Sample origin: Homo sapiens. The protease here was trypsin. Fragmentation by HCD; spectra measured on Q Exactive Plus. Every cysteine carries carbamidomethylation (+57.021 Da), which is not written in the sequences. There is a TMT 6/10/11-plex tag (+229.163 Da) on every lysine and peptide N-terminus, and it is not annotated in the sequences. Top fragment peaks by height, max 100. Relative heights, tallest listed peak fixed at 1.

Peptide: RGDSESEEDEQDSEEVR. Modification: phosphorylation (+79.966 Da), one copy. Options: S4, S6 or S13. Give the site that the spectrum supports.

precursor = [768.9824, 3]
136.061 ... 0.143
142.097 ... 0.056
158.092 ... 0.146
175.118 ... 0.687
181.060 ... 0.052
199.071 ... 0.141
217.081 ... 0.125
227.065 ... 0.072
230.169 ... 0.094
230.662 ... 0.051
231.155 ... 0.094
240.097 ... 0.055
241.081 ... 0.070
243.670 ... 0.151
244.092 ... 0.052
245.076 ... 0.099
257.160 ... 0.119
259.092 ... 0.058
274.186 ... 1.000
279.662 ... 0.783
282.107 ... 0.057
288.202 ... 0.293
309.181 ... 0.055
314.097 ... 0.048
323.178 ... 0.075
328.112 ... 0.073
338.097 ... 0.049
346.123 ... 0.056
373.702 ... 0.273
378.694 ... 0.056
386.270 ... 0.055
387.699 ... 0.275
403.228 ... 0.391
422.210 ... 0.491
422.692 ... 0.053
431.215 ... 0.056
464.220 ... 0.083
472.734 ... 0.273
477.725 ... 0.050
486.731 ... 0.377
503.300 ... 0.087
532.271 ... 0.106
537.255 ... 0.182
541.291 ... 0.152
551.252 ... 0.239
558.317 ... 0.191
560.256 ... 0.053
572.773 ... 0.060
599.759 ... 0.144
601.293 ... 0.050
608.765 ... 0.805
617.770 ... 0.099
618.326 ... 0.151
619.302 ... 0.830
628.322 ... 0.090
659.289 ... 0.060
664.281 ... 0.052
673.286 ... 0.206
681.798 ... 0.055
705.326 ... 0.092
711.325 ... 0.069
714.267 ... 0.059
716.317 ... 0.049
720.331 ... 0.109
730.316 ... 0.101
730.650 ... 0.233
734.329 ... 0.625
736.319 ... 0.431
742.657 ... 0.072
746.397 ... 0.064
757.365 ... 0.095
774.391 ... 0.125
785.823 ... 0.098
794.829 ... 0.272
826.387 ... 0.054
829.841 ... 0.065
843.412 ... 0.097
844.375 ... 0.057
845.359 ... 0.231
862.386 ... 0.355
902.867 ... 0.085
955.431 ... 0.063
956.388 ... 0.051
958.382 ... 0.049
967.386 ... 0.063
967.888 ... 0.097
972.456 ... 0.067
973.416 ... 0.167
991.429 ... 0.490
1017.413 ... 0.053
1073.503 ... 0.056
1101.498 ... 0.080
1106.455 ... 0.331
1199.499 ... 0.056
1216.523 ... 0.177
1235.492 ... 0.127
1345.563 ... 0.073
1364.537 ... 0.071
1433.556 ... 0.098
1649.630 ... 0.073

With the modification at S6, the peptide reads RGDSES[+79.9663]EEDEQDSEEVR. S6, not S4, is consistent with b4²⁺ at 323.178, b5²⁺ at 387.699 and b5 at 774.391. Checked against y5 at 619.302, y6 at 734.329 and y8 at 991.429: S6 fits, no fit for S13.

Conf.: high
Annotation: {"274.186": "y2", "619.302": "y5", "608.765": "b9-H3PO4²⁺", "279.662": "b3²⁺", "175.118": "y1", "734.329": "y6", "422.210": "b6-H3PO4²⁺", "991.429": "y8", "736.319": "precursor-H3PO4³⁺", "403.228": "y3", "486.731": "b7-H3PO4²⁺", "862.386": "y7", "1106.455": "y9", "387.699": "b5²⁺", "794.829": "b12-H3PO4²⁺", "551.252": "b8-H3PO4²⁺", "845.359": "y7-NH3", "673.286": "b10-H3PO4²⁺", "558.317": "b3", "1216.523": "b9-H3PO4", "973.416": "y8-H2O", "541.291": "b3-NH3", "158.092": "y1-NH3", "199.071": "internal SE-H2O", "1235.492": "y10", "774.391": "b5", "217.081": "internal SE", "257.160": "y2-NH3", "532.271": "y4", "245.076": "internal ED", "1433.556": "y12-H3PO4", "967.888": "b15-H3PO4²⁺ isotope", "843.412": "b6-H3PO4", "757.365": "b5-NH3", "230.169": "cleaved tag", "628.322": "b4-NH3", "902.867": "b14-H3PO4²⁺", "1101.498": "b8-H3PO4", "323.178": "b4²⁺", "328.112": "internal SEE-H2O", "1345.563": "b10-H3PO4", "1649.630": "y14-H3PO4", "227.065": "internal ED-H2O", "1364.537": "y11", "241.081": "internal EE-H2O", "972.456": "b7-H3PO4", "746.397": "a5", "967.386": "b15-H3PO4²⁺", "259.092": "internal EE", "844.375": "y7-H2O", "346.123": "internal SEE", "378.694": "b5-H2O²⁺", "386.270": "b1", "422.692": "y7-H2O²⁺", "244.092": "internal QD", "601.293": "y5-H2O", "716.317": "y6-H2O"}